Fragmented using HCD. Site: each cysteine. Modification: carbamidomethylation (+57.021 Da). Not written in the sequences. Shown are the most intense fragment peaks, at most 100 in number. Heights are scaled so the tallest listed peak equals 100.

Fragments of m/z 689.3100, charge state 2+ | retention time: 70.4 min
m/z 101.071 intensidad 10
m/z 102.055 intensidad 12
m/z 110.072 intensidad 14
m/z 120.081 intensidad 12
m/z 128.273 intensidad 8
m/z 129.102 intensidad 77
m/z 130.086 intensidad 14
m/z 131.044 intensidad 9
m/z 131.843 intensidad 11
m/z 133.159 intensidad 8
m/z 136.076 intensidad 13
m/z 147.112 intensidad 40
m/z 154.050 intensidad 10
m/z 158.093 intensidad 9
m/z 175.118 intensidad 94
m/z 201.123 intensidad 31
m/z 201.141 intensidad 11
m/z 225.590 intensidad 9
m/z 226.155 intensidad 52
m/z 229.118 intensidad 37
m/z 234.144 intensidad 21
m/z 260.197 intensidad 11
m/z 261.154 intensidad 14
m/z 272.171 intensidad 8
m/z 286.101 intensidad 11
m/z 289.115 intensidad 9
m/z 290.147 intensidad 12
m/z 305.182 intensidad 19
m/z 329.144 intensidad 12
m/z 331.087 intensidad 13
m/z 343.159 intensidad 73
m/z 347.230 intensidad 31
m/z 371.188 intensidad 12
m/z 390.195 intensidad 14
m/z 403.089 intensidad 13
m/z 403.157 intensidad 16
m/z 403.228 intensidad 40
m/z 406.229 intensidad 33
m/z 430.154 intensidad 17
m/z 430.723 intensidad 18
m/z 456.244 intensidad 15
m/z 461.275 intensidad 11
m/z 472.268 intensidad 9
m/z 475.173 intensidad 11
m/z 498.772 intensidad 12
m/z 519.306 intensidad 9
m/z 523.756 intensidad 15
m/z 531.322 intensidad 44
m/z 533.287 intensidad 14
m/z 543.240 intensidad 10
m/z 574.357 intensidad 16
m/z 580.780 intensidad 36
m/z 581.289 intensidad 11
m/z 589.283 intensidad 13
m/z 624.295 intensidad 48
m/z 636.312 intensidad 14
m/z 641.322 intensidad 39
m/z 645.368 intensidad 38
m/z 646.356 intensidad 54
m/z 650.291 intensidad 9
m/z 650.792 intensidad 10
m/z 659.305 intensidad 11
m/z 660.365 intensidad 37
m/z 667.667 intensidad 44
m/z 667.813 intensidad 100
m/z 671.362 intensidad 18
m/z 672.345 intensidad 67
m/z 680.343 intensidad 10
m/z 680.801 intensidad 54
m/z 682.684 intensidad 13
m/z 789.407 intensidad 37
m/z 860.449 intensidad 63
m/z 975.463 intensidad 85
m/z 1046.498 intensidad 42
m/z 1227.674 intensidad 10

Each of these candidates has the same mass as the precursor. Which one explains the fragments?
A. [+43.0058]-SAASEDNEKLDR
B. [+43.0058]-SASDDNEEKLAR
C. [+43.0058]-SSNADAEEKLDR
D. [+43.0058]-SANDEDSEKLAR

Select C ([+43.0058]-SSNADAEEKLDR).

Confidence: very likely
Matched peaks: 175.118 y1, 975.463 y8, 860.449 y7, 680.801 precursor-NH3 2+, 624.295 y11 2+, 531.322 y4, 1046.498 y9, 403.228 y3, 789.407 y6, 660.365 y5, 580.780 y10 2+, 430.723 y7 2+, 403.157 b4, 523.756 y9 2+, 102.055 immonium E, 290.147 y2, 158.093 y1-NH3, 131.044 b1